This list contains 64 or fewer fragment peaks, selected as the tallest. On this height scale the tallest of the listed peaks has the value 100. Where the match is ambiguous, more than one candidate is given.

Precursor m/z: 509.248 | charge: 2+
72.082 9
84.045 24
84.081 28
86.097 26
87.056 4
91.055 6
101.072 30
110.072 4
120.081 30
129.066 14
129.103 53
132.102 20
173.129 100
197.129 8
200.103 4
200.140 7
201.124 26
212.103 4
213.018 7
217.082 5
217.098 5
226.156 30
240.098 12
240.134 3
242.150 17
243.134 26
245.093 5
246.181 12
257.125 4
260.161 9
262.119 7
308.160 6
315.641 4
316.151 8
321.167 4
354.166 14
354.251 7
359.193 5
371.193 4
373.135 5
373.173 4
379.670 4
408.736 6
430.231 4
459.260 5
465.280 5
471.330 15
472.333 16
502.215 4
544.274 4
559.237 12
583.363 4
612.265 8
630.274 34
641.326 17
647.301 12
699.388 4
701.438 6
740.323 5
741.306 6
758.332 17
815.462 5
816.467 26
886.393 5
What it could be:
1. KEDEGAQQL: secure, 99%
Formula: C41H68N12O18
Monoisotopic mass: 1016.4775 Da
Explained intensity: 37%
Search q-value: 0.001
Source protein: Kinesin-like protein KIF7 (KIF7, Q2M1P5)
Position in protein: 481-489
Organism: Homo sapiens
Precursor neutral mass: 1016.481 Da
Residues the ladder does not order: K1-D3
Annotated peaks: immonium E-H2O 84.045; immonium K-NH3 84.081; immonium L/I 86.097; immonium Q 101.072; y1 132.102; b2-H2O 240.134; y2-H2O 242.150; y2-NH3 243.134; internal GAQ 257.125; y2 260.161; b6²⁺ 315.641; y3-NH3 371.193; internal DEGA 373.135; b3 373.173; b7²⁺ 379.670; y4 459.260; b4 502.215; b5 559.237; b6-H2O 612.265; b6 630.274; b7-H2O 740.323; b7-NH3 741.306; b7 758.332; b8 886.393

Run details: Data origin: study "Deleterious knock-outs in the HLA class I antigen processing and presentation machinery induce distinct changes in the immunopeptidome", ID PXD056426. The sample was sourced from Homo sapiens. Sample details: strain: HAP1; material: cultured cells; extract: HLA class I immunopeptides (W6/32 immunoprecipitation). No protease step here; the peptides were measured undigested. Which instrument and fragmentation? Q Exactive HF and HCD.